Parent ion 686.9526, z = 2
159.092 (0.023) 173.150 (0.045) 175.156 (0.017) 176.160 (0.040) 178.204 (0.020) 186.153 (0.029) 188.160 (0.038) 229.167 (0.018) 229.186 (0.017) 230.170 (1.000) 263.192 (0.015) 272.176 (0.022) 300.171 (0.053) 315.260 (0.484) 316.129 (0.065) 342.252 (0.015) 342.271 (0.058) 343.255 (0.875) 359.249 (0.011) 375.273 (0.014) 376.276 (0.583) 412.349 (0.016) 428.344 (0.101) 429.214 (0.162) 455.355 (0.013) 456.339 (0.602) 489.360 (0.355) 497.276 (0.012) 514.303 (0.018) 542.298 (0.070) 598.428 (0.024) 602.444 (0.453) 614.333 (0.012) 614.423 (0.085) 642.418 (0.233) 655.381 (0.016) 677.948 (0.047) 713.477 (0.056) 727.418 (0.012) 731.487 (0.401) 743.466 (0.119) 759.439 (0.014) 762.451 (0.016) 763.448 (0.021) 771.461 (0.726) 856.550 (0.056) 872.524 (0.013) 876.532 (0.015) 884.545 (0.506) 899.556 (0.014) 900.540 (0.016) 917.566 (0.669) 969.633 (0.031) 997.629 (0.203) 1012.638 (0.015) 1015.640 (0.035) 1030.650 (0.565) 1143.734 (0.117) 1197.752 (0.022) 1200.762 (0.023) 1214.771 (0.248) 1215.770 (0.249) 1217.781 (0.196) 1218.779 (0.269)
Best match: (+229.16)-LIWEILK(+229.16)
Est. probability: 65%
Not ruled out: (+229.16)-IIWELIK(+229.16), probability 35%
I/L variants: identical fragment masses.
Precursor neutral mass: 1371.891 Da
Peak annotations (best match):
y1 +K(+229.16) 376.276
y2 +L 489.360
y3 +I 602.444
y4 +E 731.487
y5 +W 917.566
y6 +I 1030.650
b1 +(+229.16)-L 343.255
b2 +I 456.339
b3 +W 642.418
b4 +E 771.461
b5 +I 884.545
b6 +L 997.629
y1-NH3 359.249
y4-H2O 713.477
y5-H2O 899.556
y5-NH3 900.540
y6-H2O 1012.638
a1 315.260
a2 428.344
a3 614.423
a4 743.466
a5 856.550
a6 969.633
precursor-H2O^2+ 677.948
int. IW-CO 272.176
int. IW 300.171
int. WE 316.129
int. IWE 429.214
int. IWEI 542.298
imm W 159.092
intact tag 230.170

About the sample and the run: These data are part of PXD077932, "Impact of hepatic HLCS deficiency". Species of origin: Mus musculus. Sample details: run type: fraction series; material: liver; genotype: Hlcs floxed; time: 24 h fasted; tmt mix: eGFP-injected control and iCre-injected Hlcs liver knockout; fraction: 24. The protein sample was treated with trypsin for digestion. The instrument in this experiment was Orbitrap Fusion Lumos; ions were fragmented by HCD.